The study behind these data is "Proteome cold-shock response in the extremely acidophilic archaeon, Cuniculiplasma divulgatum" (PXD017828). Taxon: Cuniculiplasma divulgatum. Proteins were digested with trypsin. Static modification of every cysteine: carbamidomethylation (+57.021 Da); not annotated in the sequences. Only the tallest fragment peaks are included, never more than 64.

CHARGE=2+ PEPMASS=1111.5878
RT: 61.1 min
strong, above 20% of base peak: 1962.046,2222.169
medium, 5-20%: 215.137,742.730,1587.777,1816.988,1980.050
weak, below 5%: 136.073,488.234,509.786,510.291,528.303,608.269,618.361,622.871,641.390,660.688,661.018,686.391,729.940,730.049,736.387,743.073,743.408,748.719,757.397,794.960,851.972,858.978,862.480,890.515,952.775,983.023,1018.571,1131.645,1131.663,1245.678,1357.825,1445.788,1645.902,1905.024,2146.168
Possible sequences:
#1 ELYNDETLLIQSGKPVGAFK (almost certain, 99%)
PTMs: none
Elemental formula: C101H160N24O32
Calculated mass: 2221.1630 Da
Precursor error: -0.9 ppm
Share of listed intensity explained: 74%
From protein: Probable urocanate hydratase (hutU, A0A1N5WS62)
Position in protein: 69-88
Species: Cuniculiplasma divulgatum
Measured neutral mass: 2221.161 Da
Stretches of unproven order: E1-L2, D5-E6, S12-K14, P15-K20
Peak assignments:
y6: 618.36
y9: 890.52
y10: 1018.57
y10++: 509.79
y11: 1131.65
y12++: 622.87
y13: 1357.83
y14++: 729.94
y16++: 851.97
y17: 1816.99
y18: 1980.05
y18-H2O: 1962.05
b14-NH3: 1587.78
a2: 215.14
precursor: 2222.17
imm Y: 136.07